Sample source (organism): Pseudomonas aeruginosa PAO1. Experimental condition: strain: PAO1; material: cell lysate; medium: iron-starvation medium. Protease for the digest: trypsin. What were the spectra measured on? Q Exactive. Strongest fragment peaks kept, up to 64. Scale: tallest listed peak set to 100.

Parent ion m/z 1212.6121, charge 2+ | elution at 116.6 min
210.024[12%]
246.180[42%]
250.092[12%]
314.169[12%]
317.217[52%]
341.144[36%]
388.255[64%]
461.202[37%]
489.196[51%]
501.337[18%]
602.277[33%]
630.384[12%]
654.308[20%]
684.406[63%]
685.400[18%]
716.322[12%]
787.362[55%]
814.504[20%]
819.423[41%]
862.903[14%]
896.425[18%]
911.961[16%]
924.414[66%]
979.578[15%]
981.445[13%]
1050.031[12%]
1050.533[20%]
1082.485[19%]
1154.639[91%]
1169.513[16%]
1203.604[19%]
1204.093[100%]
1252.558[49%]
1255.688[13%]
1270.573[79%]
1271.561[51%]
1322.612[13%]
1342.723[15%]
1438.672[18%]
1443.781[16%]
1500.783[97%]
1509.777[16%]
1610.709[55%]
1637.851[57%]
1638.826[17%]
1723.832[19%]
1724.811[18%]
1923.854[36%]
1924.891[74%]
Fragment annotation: 246.180 is y2 +VK, 317.217 is y3 +A, 388.255 is y4 +A, 501.337 is y5 +I, 630.384 is y6 +E, 814.504 is y8 +IA, 1154.639 is y12, 1255.688 is y13 +T, 1342.723 is y14 +S, 1443.781 is y15 +T, 1500.783 is y16 +G, 1637.851 is y17 +H, 819.423 is y17 2+, 911.961 is y19 2+ +NA, 1050.031 is y21 2+ +YI, 489.196 is b4, 602.277 is b5 +I, 716.322 is b6 +N, 787.362 is b7 +A, 924.414 is b8 +H, 981.445 is b9 +G, 1082.485 is b10 +T, 1169.513 is b11 +S, 1270.573 is b12 +T, 1438.672 is b14 +PA, 1610.709 is b16 +GD, 1923.854 is b19 +IAE, 684.406 is y7-NH3, 1252.558 is b12-H2O, 461.202 is a4, 896.425 is a8, 1203.604 is parent-H2O 2+, 1204.093 is parent-NH3 2+, 314.169 is int IAE, 341.144 is int PAGD, 1050.533 is y21 2+ isotope
Match: (pyro)-QVDYINAHGTSTPAGDIAEIAAVK
Chance of being right: 99%
Mods: cyclisation to pyroglutamate on the N-terminus
Chemical formula: C106H166N28O37
Monoisotopic mass: 2423.1969 Da
Precursor error: +5.3 ppm
Explained intensity: 82%
Protein: 3-oxoacyl-[acyl-carrier-protein] synthase 2 (fabF1, G3XDA2)
Protein positions: 297-320
Organism: Pseudomonas aeruginosa
Precursor neutral mass: 2423.210 Da